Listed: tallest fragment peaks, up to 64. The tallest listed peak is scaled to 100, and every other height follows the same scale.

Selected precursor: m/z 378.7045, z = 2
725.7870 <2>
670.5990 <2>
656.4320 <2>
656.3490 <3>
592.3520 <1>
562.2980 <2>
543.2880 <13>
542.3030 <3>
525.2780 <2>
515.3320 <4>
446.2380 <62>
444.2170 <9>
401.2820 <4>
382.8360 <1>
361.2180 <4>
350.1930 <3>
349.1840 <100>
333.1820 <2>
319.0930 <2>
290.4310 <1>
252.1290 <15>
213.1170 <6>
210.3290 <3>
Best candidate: PRGPSSR
P(correct): 40%
Next best: other (60%)
Observed mass: 755.394 Da
Matched peaks:
349.1840	y3
446.2380	y4
252.1290	y5 2+

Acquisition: Organism of origin: Sus scrofa domesticus. Conditions of this sample: material: wound fluid from dressing; time: 24 hours post infection (day 1); extract: endogenous peptides (30 kDa filtrate). Protein digestion was performed with trypsin. Acquired on timsTOF HT.